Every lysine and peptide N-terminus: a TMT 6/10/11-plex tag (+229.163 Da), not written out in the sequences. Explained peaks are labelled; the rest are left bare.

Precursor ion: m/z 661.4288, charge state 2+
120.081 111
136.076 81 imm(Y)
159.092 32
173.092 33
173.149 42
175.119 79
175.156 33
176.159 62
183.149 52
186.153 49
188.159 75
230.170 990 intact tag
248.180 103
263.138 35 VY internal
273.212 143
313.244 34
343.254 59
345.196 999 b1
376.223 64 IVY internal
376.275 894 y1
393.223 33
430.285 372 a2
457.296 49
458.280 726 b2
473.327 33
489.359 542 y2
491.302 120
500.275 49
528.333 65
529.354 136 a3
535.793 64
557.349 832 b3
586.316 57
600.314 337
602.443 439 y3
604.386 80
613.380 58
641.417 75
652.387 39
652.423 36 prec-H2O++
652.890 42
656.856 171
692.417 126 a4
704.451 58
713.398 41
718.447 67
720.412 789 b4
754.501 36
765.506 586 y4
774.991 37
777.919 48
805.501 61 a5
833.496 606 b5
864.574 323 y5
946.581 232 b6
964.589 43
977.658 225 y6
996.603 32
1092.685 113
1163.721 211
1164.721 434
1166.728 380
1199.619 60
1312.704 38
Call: DIVYLLK
Est. probability: 99%
Lower-ranked matches: none found
Formula: C58[13C]8H110N10[15N]2O15
Error: +0.6 ppm
Bonds covered: 6 of 6
Source protein: LD20590p (vers, Q9VTT2)
Residues: 381-387
Taxon: Drosophila melanogaster
Order taken from the database: none

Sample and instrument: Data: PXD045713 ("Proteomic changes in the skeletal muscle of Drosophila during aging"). Source organism: Drosophila melanogaster. The sample: run type: fraction series; strain: w1118; material: thorax (skeletal muscle), male; mixed conditions: age 1 week and 8 weeks; fraction: 7. Digest: trypsin. MS instrument: Orbitrap Fusion | fragmentation: HCD.